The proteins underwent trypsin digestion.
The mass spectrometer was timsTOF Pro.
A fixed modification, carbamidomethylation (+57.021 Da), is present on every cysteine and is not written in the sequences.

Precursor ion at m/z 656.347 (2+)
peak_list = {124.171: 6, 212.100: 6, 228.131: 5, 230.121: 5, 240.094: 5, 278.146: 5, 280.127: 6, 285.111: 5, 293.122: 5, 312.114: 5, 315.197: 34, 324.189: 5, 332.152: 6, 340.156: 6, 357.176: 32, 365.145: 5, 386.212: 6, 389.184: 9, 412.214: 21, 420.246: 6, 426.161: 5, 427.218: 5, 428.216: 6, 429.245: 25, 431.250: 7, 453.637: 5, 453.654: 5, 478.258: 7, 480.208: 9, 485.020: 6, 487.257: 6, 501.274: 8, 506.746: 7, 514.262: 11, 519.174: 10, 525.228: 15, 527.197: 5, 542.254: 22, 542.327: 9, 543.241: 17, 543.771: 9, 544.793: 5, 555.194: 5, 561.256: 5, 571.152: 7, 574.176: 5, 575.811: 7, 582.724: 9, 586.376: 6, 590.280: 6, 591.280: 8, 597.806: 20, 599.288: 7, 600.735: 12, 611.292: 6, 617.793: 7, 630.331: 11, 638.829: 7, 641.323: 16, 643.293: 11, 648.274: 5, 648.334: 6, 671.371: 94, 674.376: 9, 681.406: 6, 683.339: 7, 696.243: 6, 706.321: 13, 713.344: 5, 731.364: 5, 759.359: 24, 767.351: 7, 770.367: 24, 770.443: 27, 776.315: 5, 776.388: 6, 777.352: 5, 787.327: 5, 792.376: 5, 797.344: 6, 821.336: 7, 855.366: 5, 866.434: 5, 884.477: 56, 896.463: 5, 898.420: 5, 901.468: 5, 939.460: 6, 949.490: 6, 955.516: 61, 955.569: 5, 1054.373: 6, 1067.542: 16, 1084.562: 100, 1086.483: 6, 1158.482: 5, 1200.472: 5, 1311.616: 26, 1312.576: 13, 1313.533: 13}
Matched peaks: {"1084.562": "y10", "671.371": "y6", "955.516": "y9", "884.477": "y8", "315.197": "y3", "357.176": "b3", "770.443": "y7", "429.245": "y4", "770.367": "b7", "542.254": "b5", "412.214": "y4-NH3", "597.806": "y11-H2O++", "1067.542": "y10-NH3", "641.323": "b6", "525.228": "b5-NH3", "514.262": "a5", "542.327": "y5", "478.258": "y9++", "428.216": "b4", "866.434": "b8-NH3", "228.131": "b2"}
First choice: VQEANVELNPAK
Probability correct: 99%
PTMs: none; Chemical formula: C56H94N16O20; Backbone bonds with an ion: 8 of 11; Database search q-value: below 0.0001; Observed mass: 1310.679 Da